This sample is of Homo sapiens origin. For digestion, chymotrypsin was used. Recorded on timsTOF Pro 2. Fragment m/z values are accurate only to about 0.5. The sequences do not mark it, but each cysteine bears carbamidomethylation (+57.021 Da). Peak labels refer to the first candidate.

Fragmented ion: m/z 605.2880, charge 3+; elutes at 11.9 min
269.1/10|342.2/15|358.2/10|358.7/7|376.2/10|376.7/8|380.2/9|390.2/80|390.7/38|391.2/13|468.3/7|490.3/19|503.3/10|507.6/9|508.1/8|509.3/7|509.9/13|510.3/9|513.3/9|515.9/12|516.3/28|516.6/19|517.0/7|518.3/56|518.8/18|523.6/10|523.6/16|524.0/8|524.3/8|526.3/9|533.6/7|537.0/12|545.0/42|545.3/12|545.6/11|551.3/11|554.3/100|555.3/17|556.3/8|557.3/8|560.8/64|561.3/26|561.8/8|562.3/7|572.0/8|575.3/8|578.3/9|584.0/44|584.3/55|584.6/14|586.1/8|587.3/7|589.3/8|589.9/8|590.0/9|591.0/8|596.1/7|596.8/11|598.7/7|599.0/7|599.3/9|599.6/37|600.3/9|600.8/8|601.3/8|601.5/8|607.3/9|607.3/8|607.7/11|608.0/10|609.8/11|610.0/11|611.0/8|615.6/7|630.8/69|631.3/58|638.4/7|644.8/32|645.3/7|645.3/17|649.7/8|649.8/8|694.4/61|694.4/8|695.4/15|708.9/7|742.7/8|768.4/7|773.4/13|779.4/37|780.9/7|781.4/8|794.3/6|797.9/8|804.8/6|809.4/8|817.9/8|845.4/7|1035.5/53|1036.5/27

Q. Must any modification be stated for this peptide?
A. Yes, the following: oxidation on M3.

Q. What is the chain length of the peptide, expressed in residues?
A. It has 15 residues.

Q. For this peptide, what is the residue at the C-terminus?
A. It is tyrosine (Y).

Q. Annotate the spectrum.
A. 269.1 y2, 380.2 y3-H2O, 390.2 b6^2, 503.3 b8^2, 518.3 y9^2, 526.3 y4, 545.0 b14^3, 554.3 b4, 555.3 b4 M+1, 560.8 b9^2, 599.6 prec-H2O^3, 630.8 y11^2, 644.8 b11^2, 694.4 y6, 708.9 b12^2, 779.4 b6, 809.4 y7, 1035.5 y9, 1036.5 y9 M+1

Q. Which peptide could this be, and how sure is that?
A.
* RLM[+15.9949]HPQPEDPAKESY [very high, 98%]

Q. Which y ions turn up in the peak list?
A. y2, y4, y6, y7, y9 and y11.

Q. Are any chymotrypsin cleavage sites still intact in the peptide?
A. Number missed: 1, directly after L2.

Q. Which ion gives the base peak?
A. The ion b4 gives the peak at m/z 554.3; it corresponds to the first 4 residues (RLMH), charge 1+.

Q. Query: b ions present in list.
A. b4, b6, b8, b9, b11, b12 and b14.